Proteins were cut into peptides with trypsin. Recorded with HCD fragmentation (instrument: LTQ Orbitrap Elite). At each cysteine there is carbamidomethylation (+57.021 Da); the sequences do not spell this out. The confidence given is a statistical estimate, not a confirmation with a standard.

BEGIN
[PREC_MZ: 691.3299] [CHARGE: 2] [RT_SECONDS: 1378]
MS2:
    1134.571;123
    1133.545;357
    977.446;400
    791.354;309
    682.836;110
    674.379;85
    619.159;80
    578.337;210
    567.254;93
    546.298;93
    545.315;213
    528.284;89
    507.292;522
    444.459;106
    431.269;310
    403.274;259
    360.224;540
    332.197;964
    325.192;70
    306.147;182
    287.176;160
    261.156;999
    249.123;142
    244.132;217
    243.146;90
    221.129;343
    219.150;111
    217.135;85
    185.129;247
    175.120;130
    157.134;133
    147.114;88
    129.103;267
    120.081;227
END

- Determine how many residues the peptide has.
  It has 12 residues.

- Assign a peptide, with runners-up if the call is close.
  TFGVSVSHDNYR
P(correct): 99%
Competing matches: none

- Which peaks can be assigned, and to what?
  977.45: y8 | 1133.55: y10 | 221.13: a2 | 791.35: y6 | 120.08: imm. F | 244.13: int GVS | 306.15: b3 | 249.12: b2 | 175.12: y1 | 567.25: y4

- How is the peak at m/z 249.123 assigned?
  The ion b2 accounts for m/z 249.123: the first 2 residues (TF), charge 1+.

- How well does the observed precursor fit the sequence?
  We calculate m/z 691.3284, so the error is +2.2 ppm.

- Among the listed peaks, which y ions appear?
  y1, y4, y6, y8 and y10.

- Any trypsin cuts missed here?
  No missed cleavages.